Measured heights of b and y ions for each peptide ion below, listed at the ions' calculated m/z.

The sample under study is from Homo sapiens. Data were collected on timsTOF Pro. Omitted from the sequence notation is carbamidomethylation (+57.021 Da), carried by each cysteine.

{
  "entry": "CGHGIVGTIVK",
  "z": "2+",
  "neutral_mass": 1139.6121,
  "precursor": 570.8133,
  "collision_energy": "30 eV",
  "Mz": [412.140,517.334,525.224,616.403,624.292,681.314,729.487,782.361,786.508,895.445,980.589,994.514],
  "abundance": [0.854,0.133,0.773,0.467,0.613,0.600,0.973,0.760,1.000,0.133,0.120,0.547],
  "label": ["b4","y5","b5","y6","b6","b7","y7","b8","y8","b9","y10","b10"]
}

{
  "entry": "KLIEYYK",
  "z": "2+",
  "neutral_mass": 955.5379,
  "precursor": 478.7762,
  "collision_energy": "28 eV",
  "Mz": [242.186,310.176,473.239,484.313,602.282,647.376,715.366,810.440,828.450],
  "abundance": [0.527,0.539,0.549,0.428,0.736,0.934,0.527,0.505,1.000],
  "label": ["b2","y2","y3","b4","y4","b5","y5","b6","y6"]
}

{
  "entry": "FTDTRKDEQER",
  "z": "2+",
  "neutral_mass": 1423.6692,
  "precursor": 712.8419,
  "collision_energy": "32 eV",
  "Mz": [432.220,561.263,621.299,676.290,864.421,993.464],
  "abundance": [1.000,0.521,0.330,0.319,0.362,0.372],
  "label": ["y3","y4","b5","y5","b7","b8"]
}

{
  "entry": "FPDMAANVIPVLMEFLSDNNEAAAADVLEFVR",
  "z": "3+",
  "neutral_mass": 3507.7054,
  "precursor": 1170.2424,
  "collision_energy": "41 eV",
  "Mz": [421.256,550.298,562.233,633.270,663.382,762.451,846.381,877.478,948.515,959.466,1019.552,1090.589,1155.587,1161.626,1268.671,1275.631,1399.711,1633.782,1675.822],
  "abundance": [0.594,1.000,0.703,0.969,0.734,0.859,0.672,0.359,0.734,0.922,0.828,0.656,0.344,0.328,0.188,0.344,0.547,0.141,0.344],
  "label": ["y3","y4","b5","b6","y5","y6","b8","y7","y8","b9","y9","y10","b11","y11","b12","y23²⁺","b13","y15","b15"]
}

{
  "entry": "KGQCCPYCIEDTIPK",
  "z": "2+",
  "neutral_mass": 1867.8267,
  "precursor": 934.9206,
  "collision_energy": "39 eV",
  "Mz": [458.297,573.324,634.244,702.367,894.360,1296.517,1411.544,1512.592,1555.659,1625.676],
  "abundance": [0.180,0.980,0.200,0.660,1.000,0.220,1.000,0.180,0.740,0.240],
  "label": ["y4","y5","b5","y6","b7","b10","b11","b12","y12","b13"]
}

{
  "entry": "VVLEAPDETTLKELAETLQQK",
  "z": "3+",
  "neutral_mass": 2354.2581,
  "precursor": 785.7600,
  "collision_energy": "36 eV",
  "Mz": [199.144,312.228,373.706,403.230,441.271,512.308,516.314,617.362,713.377,746.404,816.446,817.441,873.960,922.486,930.525,958.005,1022.526,1059.568,1079.068,1128.602,1187.663,1401.795,1425.747,1502.842],
  "abundance": [0.391,0.100,0.536,0.227,0.182,0.218,0.227,0.982,0.191,0.082,0.400,0.345,0.536,0.673,0.100,1.000,0.473,0.091,0.509,0.446,0.273,0.082,0.082,0.173],
  "label": ["b2","b3","y6²⁺","y3","b4","b5","y4","y5","b13²⁺","y6","y14²⁺","y7","y15²⁺","y16²⁺","y8","y17²⁺","y18²⁺","y9","y19²⁺","y20²⁺","y10","y12","b13","y13"]
}

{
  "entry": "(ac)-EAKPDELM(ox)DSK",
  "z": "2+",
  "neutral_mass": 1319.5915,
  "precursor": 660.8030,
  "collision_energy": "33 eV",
  "Mz": [468.245,609.291,738.334,950.414,972.434,1087.461,1174.493],
  "abundance": [0.794,0.397,0.891,1.000,0.644,0.356,0.301],
  "label": ["b4","y5","y6","y8","b8","b9","b10"]
}

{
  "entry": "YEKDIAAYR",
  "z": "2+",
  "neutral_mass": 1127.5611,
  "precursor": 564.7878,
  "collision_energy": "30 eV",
  "Mz": [293.113,338.182,409.219,421.208,480.257,536.235,593.341,649.319,708.367,720.356,791.393,836.462,954.457,965.505],
  "abundance": [0.091,0.237,0.304,0.069,1.000,0.343,0.921,0.060,0.991,0.075,0.061,0.616,0.060,0.331],
  "label": ["b2","y2","y3","b3","y4","b4","y5","b5","y6","b6","b7","y7","b8","y8"]
}